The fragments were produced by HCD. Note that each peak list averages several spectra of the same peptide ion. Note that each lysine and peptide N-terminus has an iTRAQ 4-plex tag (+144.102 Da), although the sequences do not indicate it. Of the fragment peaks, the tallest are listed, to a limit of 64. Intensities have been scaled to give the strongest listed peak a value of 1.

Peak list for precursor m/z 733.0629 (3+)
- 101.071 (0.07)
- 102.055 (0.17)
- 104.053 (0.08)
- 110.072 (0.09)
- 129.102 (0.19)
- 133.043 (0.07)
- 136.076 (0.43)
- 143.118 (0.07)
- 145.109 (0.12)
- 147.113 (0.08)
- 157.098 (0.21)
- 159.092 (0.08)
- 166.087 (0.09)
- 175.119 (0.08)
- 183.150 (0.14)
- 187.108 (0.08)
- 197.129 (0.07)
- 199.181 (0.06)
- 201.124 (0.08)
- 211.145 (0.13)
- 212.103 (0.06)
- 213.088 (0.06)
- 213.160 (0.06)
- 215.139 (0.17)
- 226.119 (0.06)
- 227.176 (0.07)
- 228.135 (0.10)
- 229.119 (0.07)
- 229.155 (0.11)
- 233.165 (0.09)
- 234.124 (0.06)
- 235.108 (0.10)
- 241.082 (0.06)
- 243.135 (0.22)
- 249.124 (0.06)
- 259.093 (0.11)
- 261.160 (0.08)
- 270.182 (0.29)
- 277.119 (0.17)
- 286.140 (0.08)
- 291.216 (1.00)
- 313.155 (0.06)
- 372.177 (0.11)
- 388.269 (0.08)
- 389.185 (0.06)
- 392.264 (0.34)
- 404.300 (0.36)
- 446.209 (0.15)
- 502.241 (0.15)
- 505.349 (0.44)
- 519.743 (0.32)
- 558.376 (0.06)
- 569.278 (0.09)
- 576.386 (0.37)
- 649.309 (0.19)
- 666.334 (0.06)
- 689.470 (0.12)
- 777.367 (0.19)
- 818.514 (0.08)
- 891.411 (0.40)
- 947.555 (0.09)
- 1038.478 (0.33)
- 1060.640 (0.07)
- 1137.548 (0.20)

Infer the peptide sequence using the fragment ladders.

From precursor m/z 733.0629 and charge 3+, the neutral mass comes to 2196.167 Da.

In the y series, reading runs from the C-terminus and begins at water plus a proton (19.018):
y1 291.216: +272.198 = K(+144.10)
y2 404.300: +113.084 = L/I
y3 505.349: +101.049 = T
y4 576.386: +71.037 = A
y5 689.470: +113.084 = L/I
y6 818.514: +129.044 = E
y7 947.555: +129.041 = E
y8 1060.640: +113.085 = L/I
Beyond the last y ion, up to the whole peptide (MH+): 1136.53 = a gap that this step does not resolve

b fragments, read from the N-terminus, starting with one proton (1.007):
b? 502.241: +501.234 = a gap that this step does not resolve
b? 649.309: +147.068 = F
b? 777.367: +128.058 = Q
b? 891.411: +114.044 = N
b? 1038.478: +147.067 = F
b? 1137.548: +99.070 = V

Result: (501.234 Da)FQNFVLEELATLK, incomplete where a mass is shown. L = Leu or Ile.

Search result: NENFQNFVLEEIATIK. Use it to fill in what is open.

501.234 Da is (itraq4)-NEN, whose residues add up to 501.231.
Its calculated mass is 2196.167 Da, and the precursor gives 2196.167.

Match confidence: 99%
Ions assigned:
- 291.22: y1
- 505.35: y3
- 891.41: b6
- 576.39: y4
- 404.30: y2
- 1038.48: b7
- 243.14: int. LE
- 1137.55: b8
- 777.37: b5
- 649.31: b4
- 215.14: int. TI
- 102.06: immonium E
- 502.24: b3
- 689.47: y5
- 145.11: tag ion
- 259.09: int. EE
- 372.18: int. LEE
- 947.56: y7
- 818.51: y6
- 197.13: int. TI-H2O
- 1060.64: y8
- 101.07: immonium Q
- 558.38: y4-H2O
- 213.16: int. VL
- 241.08: int. EE-H2O